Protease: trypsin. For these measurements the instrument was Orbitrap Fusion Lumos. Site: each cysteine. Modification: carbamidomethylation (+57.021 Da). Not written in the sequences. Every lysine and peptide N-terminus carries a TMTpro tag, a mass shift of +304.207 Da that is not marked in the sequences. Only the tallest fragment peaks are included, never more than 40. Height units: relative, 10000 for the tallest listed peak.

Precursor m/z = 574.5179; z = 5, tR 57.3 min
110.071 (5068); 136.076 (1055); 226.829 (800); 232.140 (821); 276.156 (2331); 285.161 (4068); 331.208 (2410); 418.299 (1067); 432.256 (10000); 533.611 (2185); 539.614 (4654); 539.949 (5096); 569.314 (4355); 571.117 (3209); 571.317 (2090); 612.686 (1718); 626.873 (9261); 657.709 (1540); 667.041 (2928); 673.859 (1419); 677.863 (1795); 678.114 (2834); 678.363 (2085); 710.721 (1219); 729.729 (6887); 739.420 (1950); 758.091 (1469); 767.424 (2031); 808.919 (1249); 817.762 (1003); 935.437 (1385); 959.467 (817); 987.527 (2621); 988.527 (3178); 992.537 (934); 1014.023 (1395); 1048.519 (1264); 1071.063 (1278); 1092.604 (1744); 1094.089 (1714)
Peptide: ITKGEDLREQGYMGLHTVGR
Probability: 0.99
Runners-up: none
Precursor mass error: -1.5 ppm; Share of listed intensity explained: 73%; Observed mass: 2867.553 Da
Identified fragments: {"432.256": "y4", "626.873": "b6++", "729.729": "b14+++", "539.949": "y14+++ 13C", "110.071": "immonium H", "539.614": "y14+++", "569.314": "y5", "285.161": "y5++", "571.117": "precursor-NH3^5", "667.041": "b12+++", "331.208": "y3", "276.156": "y5-H2O++", "571.317": "precursor-NH3^5 13C", "767.424": "b15+++", "739.420": "y7", "612.686": "b11+++", "1094.089": "b14++", "808.919": "y14++", "710.721": "b13+++", "418.299": "b1", "136.076": "immonium Y", "817.762": "y19+++", "232.140": "y2", "959.467": "y17++"}